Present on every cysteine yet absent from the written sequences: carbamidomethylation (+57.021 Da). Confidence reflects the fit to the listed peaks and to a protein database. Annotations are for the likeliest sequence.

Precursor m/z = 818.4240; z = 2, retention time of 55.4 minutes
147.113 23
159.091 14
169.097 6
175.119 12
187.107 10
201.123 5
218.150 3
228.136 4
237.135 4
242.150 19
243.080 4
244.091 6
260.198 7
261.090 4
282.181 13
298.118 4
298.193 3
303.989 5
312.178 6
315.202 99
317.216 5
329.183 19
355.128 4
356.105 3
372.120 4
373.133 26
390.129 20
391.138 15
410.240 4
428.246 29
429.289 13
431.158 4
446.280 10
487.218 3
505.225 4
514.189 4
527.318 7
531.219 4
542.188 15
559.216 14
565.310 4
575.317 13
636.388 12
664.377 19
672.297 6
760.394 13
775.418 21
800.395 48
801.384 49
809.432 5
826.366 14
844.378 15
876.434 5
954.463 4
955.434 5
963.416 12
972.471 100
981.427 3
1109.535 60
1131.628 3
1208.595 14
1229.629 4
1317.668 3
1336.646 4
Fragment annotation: 147.113: y1; 505.225: y5; 760.394: y7; 972.471: y9; 1109.535: y10; 1208.595: y11; 1336.646: y12; 187.107: b2; 428.246: b4; 527.318: b5; 664.377: b6; 1131.628: b10; 1317.668: b12; 487.218: y5-H2O; 954.463: y9-H2O; 955.434: y9-NH3; 169.097: b2-H2O; 282.181: b3-H2O; 410.240: b4-H2O; 809.432: parent-H2O 2+; 244.091: int GEG; 329.183: int SLQ
Possible sequences:
  VSLQVHPDRVGEGDK (0.99)
Formula: C69H114N22O24; Calculated monoisotopic mass: 1634.8376 Da; Intensity explained: 40%; Backbone bonds with an ion: 9 of 14; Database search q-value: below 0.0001; Source protein: DnaJ homolog subfamily C member 9 (DNAJC9, Q8WXX5); Protein positions: 38-52; Observed mass: 1634.833 Da

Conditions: organism=Homo sapiens. Sample conditions: material: primary meningeal cells; extract: tryptic digest, total proteome. For digestion, trypsin was used. Spectra from Q Exactive HF.